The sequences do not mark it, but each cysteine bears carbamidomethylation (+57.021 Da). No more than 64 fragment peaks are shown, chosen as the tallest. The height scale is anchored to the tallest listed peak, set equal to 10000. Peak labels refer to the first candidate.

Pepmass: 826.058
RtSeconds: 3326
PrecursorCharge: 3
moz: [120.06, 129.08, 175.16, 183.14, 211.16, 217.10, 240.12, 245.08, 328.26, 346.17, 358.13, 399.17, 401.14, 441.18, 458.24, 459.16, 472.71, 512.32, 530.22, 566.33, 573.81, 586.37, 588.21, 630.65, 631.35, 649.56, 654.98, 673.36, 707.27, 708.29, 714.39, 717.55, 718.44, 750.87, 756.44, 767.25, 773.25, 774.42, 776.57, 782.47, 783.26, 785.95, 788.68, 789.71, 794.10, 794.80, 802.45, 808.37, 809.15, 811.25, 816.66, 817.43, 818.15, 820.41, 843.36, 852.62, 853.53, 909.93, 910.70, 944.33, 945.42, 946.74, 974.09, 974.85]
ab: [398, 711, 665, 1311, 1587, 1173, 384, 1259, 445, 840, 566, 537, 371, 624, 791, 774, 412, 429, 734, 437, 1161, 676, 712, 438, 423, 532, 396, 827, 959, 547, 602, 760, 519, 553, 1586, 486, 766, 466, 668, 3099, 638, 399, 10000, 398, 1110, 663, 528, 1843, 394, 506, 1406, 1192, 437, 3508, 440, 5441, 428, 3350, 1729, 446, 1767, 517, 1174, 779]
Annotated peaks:
- 175.16: y1 +R
- 401.14: y3 +PE
- 458.24: y4 +G
- 586.37: y5 +Q
- 714.39: y6 +K
- 843.36: y7 +E
- 944.33: y8 +T
- 573.81: y10^2+ +SD
- 852.62: y15^2+
- 909.93: y16^2+ +N[+0.9840]
- 945.42: y17^2+ +A
- 974.09: y18^2+ +G
- 673.36: y19^3+ +A
- 707.27: y20^3+ +T
- 788.68: y22^3+ +PF
- 211.16: b2 +LP
- 358.13: b3 +F
- 530.22: b5 +TA
- 773.25: b8 +GAN[+0.9840]
- 782.47: y22-H2O^3+
- 512.32: b5-H2O
- 808.37: b16-H2O^2+
- 183.14: a2
- 756.44: b8-NH3 or y21^3+
- 820.41: precursor-H2O^3+
- 120.06: immonium F
- 774.42: b8 M+1
Suggested sequence: LPFTAGAN[+0.9840]GEQKDSDTEKQGPER, 98%
Modifications: deamidation on N8
Molecular formula: C103H162N30O41
Intensity explained: 64%
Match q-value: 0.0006
Observed mass: 2475.152 Da
Order not fixed by the main ion series: G9-D13, S14-D15, P21-E22

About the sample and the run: The sample was digested using trypsin. MS2 fragmentation method: HCD. MS2 resolution: low (0.5 m/z tolerance).